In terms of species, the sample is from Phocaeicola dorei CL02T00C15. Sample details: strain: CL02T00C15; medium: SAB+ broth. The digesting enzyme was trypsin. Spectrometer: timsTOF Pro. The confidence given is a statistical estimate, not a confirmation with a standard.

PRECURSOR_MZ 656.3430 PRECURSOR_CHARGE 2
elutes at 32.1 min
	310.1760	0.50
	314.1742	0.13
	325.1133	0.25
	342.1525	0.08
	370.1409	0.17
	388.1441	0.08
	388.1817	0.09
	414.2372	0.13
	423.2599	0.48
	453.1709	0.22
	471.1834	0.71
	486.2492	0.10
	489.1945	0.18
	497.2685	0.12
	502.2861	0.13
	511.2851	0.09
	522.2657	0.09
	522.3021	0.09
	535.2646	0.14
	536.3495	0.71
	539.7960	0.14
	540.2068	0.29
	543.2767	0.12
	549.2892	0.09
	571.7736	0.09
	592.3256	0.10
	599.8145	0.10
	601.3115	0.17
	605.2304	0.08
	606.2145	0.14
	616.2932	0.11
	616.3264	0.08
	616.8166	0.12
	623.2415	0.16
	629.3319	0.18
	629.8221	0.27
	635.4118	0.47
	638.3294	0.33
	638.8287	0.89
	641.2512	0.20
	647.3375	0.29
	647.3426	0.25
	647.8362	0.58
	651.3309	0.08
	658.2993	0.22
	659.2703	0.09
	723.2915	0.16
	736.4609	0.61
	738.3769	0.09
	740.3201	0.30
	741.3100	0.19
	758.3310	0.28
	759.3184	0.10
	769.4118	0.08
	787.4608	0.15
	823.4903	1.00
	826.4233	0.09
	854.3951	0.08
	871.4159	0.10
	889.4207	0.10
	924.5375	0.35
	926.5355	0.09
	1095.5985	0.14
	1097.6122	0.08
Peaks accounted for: y2 +YK at 310.1760, y3 +I at 423.2599, y4 +I at 536.3495, y5 +V at 635.4118, y6 +T at 736.4609, y7 +S at 823.4903, y8 +T at 924.5375, y10 +GN at 1095.5985, b4 at 388.1441, b5 +T at 489.1945, b9 at 889.4207, y9-NH3++ at 511.2851, y10-NH3++ at 539.7960, b4-H2O at 370.1409, b5-H2O at 471.1834, b7-H2O at 659.2703, b8-H2O at 758.3310, b8-NH3 at 759.3184, b9-H2O at 871.4159, precursor-H2O++ at 647.3375, precursor-NH3++ at 647.8362
Top candidate: ESGNTSTVIIYK
Reliability: near certain
PTMs: none
Formula: C57H94N14O21
Matched intensity: 51%
Bonds covered: 8 of 11
Residues the ladder does not order: E1-S2, G3-N4, Y11-K12